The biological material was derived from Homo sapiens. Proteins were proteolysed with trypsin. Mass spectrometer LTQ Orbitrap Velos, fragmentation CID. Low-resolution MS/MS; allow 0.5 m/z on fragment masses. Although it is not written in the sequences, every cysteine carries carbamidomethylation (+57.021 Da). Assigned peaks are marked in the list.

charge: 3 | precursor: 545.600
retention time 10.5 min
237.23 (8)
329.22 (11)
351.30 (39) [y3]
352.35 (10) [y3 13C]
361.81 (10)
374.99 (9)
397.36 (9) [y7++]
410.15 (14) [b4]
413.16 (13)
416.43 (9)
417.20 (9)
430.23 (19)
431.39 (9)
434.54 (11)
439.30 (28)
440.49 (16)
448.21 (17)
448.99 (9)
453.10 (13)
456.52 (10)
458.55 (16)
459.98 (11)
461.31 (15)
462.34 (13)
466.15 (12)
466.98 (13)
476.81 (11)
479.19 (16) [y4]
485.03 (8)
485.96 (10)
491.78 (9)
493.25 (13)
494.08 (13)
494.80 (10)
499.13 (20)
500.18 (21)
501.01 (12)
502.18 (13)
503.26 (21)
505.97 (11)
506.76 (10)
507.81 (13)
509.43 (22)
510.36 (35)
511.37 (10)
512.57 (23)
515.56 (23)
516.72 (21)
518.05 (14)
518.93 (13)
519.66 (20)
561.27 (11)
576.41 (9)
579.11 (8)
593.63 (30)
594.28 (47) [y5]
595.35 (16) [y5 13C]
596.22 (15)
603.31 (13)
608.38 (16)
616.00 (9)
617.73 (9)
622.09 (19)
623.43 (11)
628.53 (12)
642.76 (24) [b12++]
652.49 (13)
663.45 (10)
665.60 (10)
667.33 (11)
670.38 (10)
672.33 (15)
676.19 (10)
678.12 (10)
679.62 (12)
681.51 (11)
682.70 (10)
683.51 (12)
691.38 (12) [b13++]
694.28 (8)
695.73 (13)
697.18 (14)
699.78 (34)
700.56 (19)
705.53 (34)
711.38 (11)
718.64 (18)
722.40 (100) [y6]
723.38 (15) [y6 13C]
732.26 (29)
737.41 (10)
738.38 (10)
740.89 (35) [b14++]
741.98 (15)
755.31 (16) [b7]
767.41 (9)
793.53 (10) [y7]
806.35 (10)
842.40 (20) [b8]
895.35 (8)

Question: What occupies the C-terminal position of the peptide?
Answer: Lysine, i.e. K.

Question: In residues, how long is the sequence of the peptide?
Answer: It contains 15 residues.

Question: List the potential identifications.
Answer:
1. EK(+8.01)GSETDSAQDQPVK(+8.01) [0.99]